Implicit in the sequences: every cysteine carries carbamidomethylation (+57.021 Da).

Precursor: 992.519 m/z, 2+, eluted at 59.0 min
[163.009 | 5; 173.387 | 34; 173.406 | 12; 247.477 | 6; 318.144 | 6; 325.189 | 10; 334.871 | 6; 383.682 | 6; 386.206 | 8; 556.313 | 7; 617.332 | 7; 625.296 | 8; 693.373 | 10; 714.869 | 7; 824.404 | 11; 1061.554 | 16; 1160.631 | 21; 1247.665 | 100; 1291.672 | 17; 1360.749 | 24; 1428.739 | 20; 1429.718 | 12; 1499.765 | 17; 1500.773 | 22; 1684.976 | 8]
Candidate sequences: {"SANLVAHMVSTQ[Deamidated]GAAGSIIR": "75%"}
Labelled peaks:
386.206 b4
556.313 b6
693.373 b7
714.869 y14^2+
824.404 b8
1061.554 y11
1160.631 y12
1291.672 y13
1428.739 y14
1499.765 y15
1500.773 y15 13C

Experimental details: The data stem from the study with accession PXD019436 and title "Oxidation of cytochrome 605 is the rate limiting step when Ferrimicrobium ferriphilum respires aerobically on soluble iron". The sample analysed here came from Ferrimicrobium acidiphilum DSM 19497. Sample conditions: run type: fraction series; strain: DSM 19497; material: cells; fraction: basic reverse phase fraction 12. For digestion, trypsin was used. For these measurements the instrument was Orbitrap Fusion and fragmentation was done by HCD.